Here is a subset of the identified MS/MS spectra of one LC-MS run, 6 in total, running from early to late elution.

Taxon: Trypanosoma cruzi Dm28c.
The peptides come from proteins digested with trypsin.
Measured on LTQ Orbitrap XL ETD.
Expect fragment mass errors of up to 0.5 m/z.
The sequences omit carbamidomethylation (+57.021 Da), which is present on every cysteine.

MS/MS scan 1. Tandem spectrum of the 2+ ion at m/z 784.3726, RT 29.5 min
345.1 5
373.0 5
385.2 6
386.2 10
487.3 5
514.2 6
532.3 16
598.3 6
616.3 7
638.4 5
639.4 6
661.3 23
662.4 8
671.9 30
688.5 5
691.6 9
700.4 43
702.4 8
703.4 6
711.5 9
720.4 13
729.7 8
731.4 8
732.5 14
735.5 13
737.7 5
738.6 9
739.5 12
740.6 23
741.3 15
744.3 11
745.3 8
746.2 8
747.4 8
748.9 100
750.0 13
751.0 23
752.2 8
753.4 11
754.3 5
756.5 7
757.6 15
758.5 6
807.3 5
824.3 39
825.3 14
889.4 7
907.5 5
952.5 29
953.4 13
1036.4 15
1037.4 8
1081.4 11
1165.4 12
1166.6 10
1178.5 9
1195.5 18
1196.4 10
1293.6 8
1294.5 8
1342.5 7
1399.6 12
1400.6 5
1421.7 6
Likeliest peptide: APGFNEKYEEQQK (99%)
PTMs: none; Formula: C69H102N18O24; Calculated mass: 1566.7314 Da; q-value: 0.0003; Order taken from the database: none
Fragment annotation:
mz,ion
532.3,y(4)
661.3,y(5)
824.3,y(6)
952.5,y(7)
1081.4,y(8)
1195.5,y(9)
1342.5,y(10)
671.9,y(10)(2+)
1399.6,y(11)
700.4,y(11)(2+)
748.9,y(12)(2+)
373.0,b(4)
487.3,b(5)
616.3,b(6)
744.3,b(7)
907.5,b(8)
1036.4,b(9)
1165.4,b(10)
1293.6,b(11)
1421.7,b(12)
711.5,b(12)(2+)
385.2,y(3)-H2O
386.2,y(3)-NH3
514.2,y(4)-H2O
807.3,y(6)-NH3
1178.5,y(9)-NH3
889.4,b(8)-H2O
345.1,a(4)
662.4,y(5) M+1
825.3,y(6) M+1
953.4,y(7) M+1
1037.4,b(9) M+1
1166.6,b(10) M+1
1196.4,y(9) M+1
1400.6,y(11) M+1

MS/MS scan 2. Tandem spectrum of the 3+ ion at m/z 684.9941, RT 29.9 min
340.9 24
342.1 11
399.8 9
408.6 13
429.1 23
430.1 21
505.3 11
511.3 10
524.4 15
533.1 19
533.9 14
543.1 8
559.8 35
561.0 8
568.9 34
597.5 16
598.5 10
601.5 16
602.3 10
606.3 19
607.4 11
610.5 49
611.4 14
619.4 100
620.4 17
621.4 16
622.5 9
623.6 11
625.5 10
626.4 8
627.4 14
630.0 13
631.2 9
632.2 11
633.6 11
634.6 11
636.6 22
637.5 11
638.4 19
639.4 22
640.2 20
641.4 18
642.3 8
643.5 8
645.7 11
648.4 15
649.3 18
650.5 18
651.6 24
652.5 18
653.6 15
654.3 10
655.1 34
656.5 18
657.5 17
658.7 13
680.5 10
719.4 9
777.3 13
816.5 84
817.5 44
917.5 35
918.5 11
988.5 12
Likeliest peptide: HHTDGSAASNSATPLTSSVGR (90%)
PTMs: none; Formula: C82H133N29O33; Calculated mass: 2051.9621 Da; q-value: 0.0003; Protein match: Uncharacterized protein (TCDM_09798, V5BDQ3); Order taken from the database: H1-A8, S9-S11, S17-R21
Fragment annotation:
mz,ion
505.3,y(5)
606.3,y(6)
719.4,y(7)
816.5,y(8)
917.5,y(9)
988.5,y(10)
777.3,b(8)
568.9,b(12)(2+)
619.4,b(13)(2+)
559.8,b(12)-H2O(2+)
610.5,b(13)-H2O(2+)
817.5,y(8) M+1
918.5,y(9) M+1

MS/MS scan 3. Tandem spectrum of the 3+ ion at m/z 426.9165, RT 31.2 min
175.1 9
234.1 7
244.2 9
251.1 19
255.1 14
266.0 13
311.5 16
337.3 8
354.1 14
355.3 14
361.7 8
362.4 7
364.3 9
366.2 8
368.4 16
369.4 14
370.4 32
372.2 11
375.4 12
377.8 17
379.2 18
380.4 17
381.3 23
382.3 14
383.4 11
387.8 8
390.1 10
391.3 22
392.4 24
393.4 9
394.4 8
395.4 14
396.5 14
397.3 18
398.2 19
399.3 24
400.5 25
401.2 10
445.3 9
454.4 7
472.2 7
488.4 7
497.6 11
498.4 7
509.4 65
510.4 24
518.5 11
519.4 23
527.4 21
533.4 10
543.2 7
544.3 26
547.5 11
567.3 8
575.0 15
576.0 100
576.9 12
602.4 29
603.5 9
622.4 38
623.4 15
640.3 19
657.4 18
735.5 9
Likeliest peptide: KGVCVLLHQPK (99%)
PTMs: only the fixed ones; Formula: C57H99N17O14S; Calculated mass: 1277.7278 Da; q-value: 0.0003; Protein match: RNA helicase (TCDM_07268, V5BEY7); Order taken from the database: V3-C4, P10-K11
Fragment annotation:
mz,ion
244.2,y(2)
372.2,y(3)
509.4,y(4)
622.4,y(5)
735.5,y(6)
368.4,y(6)(2+)
547.5,y(9)(2+)
576.0,y(10)(2+)
445.3,b(4)
544.3,b(5)
657.4,b(6)
454.4,b(8)(2+)
518.5,b(9)(2+)
510.4,y(4) M+1
623.4,y(5) M+1

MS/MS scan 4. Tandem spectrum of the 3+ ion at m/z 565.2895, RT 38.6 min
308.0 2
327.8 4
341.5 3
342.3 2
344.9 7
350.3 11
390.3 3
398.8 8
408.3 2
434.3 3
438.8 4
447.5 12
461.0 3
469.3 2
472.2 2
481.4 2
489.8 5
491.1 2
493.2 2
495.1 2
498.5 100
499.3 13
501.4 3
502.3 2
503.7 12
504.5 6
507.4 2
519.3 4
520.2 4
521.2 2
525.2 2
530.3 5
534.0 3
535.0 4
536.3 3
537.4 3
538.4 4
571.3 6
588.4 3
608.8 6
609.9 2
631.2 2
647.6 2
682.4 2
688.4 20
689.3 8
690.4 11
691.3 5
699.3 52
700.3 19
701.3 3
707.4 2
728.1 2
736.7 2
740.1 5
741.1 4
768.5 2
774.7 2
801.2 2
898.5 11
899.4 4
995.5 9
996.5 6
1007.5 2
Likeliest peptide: NHVGYQPPLPESEVK (99%)
PTMs: none; Formula: C76H116N20O24; Calculated mass: 1692.8471 Da; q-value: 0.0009; Order taken from the database: N1-Y5, P10-K15
Fragment annotation:
mz,ion
688.4,y(6)
898.5,y(8)
995.5,y(9)
498.5,y(9)(2+)
571.3,b(5)
699.3,b(6)
350.3,b(6)(2+)
398.8,b(7)(2+)
447.5,b(8)(2+)
503.7,b(9)(2+)
689.3,y(6) M+1
700.3,b(6) M+1
899.4,y(8) M+1
996.5,y(9) M+1

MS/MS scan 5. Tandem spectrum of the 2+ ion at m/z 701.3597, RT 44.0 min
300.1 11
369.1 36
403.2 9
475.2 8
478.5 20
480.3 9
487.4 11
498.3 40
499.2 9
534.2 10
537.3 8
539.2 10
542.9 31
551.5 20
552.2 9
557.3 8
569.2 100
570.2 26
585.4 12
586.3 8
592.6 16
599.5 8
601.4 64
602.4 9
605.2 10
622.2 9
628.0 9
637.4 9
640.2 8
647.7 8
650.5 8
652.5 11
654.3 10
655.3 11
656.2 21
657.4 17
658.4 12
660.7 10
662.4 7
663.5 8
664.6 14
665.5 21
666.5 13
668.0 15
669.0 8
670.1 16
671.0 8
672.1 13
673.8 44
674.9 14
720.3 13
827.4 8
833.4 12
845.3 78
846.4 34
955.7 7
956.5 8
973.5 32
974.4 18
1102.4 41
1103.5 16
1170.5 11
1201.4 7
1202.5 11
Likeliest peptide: SLVEQYIAEHGR (99%)
PTMs: none; Formula: C61H96N18O20; Calculated mass: 1400.7048 Da; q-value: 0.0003; Protein match: Pre-mRNA-processing factor 19 (TCDM_08983, V5B6K3); Order taken from the database: S1-L2, G11-R12
Fragment annotation:
mz,ion
369.1,y(3)
498.3,y(4)
569.2,y(5)
845.3,y(7)
973.5,y(8)
487.4,y(8)(2+)
1102.4,y(9)
601.4,y(10)(2+)
300.1,b(3)
557.3,b(5)
720.3,b(6)
833.4,b(7)
1170.5,b(10)
827.4,y(7)-H2O
956.5,y(8)-NH3
542.9,y(9)-H2O(2+)
539.2,b(5)-H2O
552.2,y(5)-NH3 or y(9)(2+)
499.2,y(4) M+1
570.2,y(5) M+1
846.4,y(7) M+1
974.4,y(8) M+1
1103.5,y(9) M+1

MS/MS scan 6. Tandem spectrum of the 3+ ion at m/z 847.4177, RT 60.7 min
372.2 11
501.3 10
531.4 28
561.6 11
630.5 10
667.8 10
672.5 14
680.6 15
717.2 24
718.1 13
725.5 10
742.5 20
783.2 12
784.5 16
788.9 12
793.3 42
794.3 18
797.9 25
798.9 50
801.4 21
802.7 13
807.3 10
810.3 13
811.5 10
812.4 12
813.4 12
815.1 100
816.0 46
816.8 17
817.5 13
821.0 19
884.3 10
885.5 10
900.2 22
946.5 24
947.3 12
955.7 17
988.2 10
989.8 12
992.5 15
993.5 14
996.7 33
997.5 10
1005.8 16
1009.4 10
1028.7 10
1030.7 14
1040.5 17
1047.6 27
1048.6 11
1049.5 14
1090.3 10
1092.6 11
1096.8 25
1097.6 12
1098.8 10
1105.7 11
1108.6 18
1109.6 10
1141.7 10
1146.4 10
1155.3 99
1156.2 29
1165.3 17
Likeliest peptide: GAPDWNTPVAVAADGATDNSVSLVGR (90%)
PTMs: none; Formula: C108H170N32O39; Calculated mass: 2539.2303 Da; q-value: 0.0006; Protein match: Putative Lsm12 protein (C4B63_2g350, A0A2V2W2W6); Order taken from the database: G1-T7, P8-A10, A12-A16, D18-S20, S22-L23, G25-R26
Fragment annotation:
mz,ion
531.4,y(5)
630.5,y(6)
946.5,y(9)
1047.6,y(10)
717.2,y(15)(2+)
900.2,y(19)(2+)
1009.4,b(10)
1108.6,b(11)
797.9,b(17)(2+)
1005.8,b(21)(2+)
1105.7,b(23)(2+)
1155.3,b(24)(2+)
996.7,b(21)-H2O(2+)
947.3,y(9) M+1
1048.6,y(10) M+1
1109.6,b(11) M+1